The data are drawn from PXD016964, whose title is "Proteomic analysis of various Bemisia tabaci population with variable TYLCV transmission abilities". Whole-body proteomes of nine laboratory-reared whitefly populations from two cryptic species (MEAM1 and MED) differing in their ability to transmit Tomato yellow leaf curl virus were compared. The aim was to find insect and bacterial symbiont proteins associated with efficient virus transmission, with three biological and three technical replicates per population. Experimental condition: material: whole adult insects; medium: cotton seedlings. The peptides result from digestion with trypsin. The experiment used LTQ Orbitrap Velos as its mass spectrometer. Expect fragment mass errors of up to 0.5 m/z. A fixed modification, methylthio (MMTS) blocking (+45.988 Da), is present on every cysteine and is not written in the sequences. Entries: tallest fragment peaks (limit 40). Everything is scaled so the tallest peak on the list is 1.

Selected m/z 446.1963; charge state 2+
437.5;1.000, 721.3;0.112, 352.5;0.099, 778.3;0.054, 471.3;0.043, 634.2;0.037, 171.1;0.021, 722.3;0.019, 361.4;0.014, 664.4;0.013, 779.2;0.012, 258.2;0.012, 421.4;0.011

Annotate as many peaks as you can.
471.3  y3
634.2  y4
721.3  y5
778.3  y6
171.1  b2
258.2  b3
352.5  y5-H2O++ or y5-NH3++
437.5  precursor-H2O++
722.3  y5 M+1
779.2  y6 M+1

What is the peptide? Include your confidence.
LGSYCFR
ID confidence: very strong, 99%
Other candidates: none close

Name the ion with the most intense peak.
m/z 437.5 is labelled precursor-H2O++, which refers to the whole peptide after loss of water.

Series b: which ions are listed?
b2 and b3.

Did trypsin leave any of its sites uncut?
It has none.